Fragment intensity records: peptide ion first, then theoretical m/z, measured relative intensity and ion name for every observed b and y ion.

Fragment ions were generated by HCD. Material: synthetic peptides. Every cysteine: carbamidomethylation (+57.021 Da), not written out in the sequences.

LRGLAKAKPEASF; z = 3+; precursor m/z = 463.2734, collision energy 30
166.086 [929] <y1>;
253.118 [390] <y2>;
320.219 [30] <b6++>;
355.737 [50] <b7++>;
419.785 [100] <b8++>;
440.298 [60] <b4>;
511.335 [240] <b5>;
532.832 [150] <b10++>;
550.251 [100] <y5>;
568.351 [549] <b11++>;
611.867 [999] <b12++>;
639.430 [90] <b6>;
710.467 [60] <b7>;
749.383 [110] <y7>;
838.562 [80] <b8>

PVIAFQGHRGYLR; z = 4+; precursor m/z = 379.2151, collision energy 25
175.119 [50] <y1>;
197.128 [140] <b2>;
267.821 [20] <y6+++>;
286.828 [30] <y7+++>;
310.213 [180] <b3>;
332.698 [30] <y5++>;
378.537 [40] <y9+++>;
381.250 [350] <b4>;
401.228 [110] <y6++>;
402.216 [40] <y10+++>;
429.738 [999] <y7++>;
439.911 [90] <y11+++>;
472.933 [20] <y12+++>;
493.768 [410] <y8++>;
508.288 [30] <y4>;
528.318 [60] <b5>;
567.302 [290] <y9++>;
602.820 [619] <y10++>;
659.362 [60] <y11++>

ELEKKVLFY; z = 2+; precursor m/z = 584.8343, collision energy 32
182.081 [689] <y1>;
243.134 [300] <b2>;
329.150 [999] <y2>;
364.221 [50] <b6++>;
372.177 [60] <b3>;
399.250 [50] <y6++>;
420.763 [20] <b7++>;
442.234 [30] <y3>;
463.771 [80] <y7++>;
494.297 [160] <b8++>;
500.271 [30] <b4>;
520.313 [210] <y8++>;
541.302 [10] <y4>;
628.366 [120] <b5>;
669.397 [160] <y5>;
727.435 [340] <b6>;
797.492 [210] <y6>;
840.519 [250] <b7>;
926.535 [230] <y7>;
987.587 [100] <b8>

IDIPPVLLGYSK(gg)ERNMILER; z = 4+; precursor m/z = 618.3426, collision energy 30
175.119 [20] <y1>;
229.118 [110] <b2>;
342.202 [20] <b3>;
417.246 [10] <y3>;
439.255 [10] <b4>;
518.268 [10] <y11+++>;
530.782 [10] <y8++>;
536.308 [10] <b5>;
574.970 [20] <y13+++>;
635.376 [70] <b6>;
651.851 [20] <y9++>;
678.038 [70] <y16+++>;
695.367 [90] <y10++>;
710.389 [999] <y17+++>;
748.460 [60] <b7>;
776.899 [80] <y11++>;
805.409 [410] <y12++>;
861.951 [170] <y13++>;
918.493 [110] <y14++>;
968.028 [30] <y15++>;
1016.554 [120] <y16++>;
1065.080 [30] <y17++>

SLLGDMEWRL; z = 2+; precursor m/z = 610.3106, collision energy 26
132.102 [20] <y1>;
201.123 [549] <b2>;
288.203 [50] <y2>;
314.207 [110] <b3>;
371.229 [20] <b4>;
474.282 [110] <y3>;
486.256 [20] <b5>;
510.253 [330] <y8++>;
566.795 [20] <y9++>;
603.325 [130] <y4>;
734.365 [180] <y5>;
746.339 [20] <b7>;
849.392 [200] <y6>;
906.414 [999] <y7>;
1019.498 [739] <y8>

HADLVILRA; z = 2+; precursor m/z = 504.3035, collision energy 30
209.103 [939] <b2>;
246.156 [20] <y2>;
324.130 [210] <b3>;
359.240 [60] <y3>;
437.214 [120] <b4>;
459.780 [120] <b8++>;
472.324 [160] <y4>;
536.283 [100] <b5>;
571.393 [230] <y5>;
649.367 [70] <b6>;
684.477 [320] <y6>;
799.504 [999] <y7>;
870.541 [769] <y8>

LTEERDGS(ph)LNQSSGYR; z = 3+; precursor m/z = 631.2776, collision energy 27
175.119 [290] <y1>;
215.139 [330] <b2>;
338.182 [50] <y2>;
349.167 [50] <y6++>;
395.204 [170] <y3>;
406.188 [60] <y7++>;
482.236 [539] <y4>;
569.268 [999] <y5>;
598.253 [280] <b10++>;
662.282 [110] <b11++>;
697.326 [450] <y6>;
705.798 [70] <b12++>;
710.304 [90] <y12++>;
774.826 [70] <y13++>;
811.369 [220] <y7>;
839.347 [569] <y14++>;
889.871 [480] <y15++>

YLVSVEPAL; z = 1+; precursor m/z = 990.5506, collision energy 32
132.102 [40] <y1>;
203.139 [340] <y2>;
277.155 [899] <b2>;
300.192 [999] <y3>;
376.223 [270] <b3>;
429.234 [150] <y4>;
463.255 [280] <b4>;
528.303 [60] <y5>;
562.324 [60] <b5>;
691.366 [60] <b6>

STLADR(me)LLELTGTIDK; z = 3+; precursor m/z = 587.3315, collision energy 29
147.113 [30] <y1>;
189.087 [180] <b2>;
262.140 [80] <y2>;
302.171 [30] <b3>;
317.674 [20] <y6++>;
374.216 [20] <y7++>;
375.224 [30] <y3>;
476.271 [20] <y4>;
507.285 [30] <b9++>;
533.293 [140] <y5>;
634.341 [190] <y6>;
636.880 [40] <y11++>;
658.352 [30] <b6>;
694.393 [160] <y12++>;
729.912 [719] <y13++>;
747.425 [120] <y7>;
771.436 [80] <b7>;
786.454 [999] <y14++>;
836.978 [30] <y15++>;
876.467 [140] <y8>;
884.520 [40] <b8>;
989.551 [20] <y9>;
1013.563 [80] <b9>;
1126.647 [20] <b10>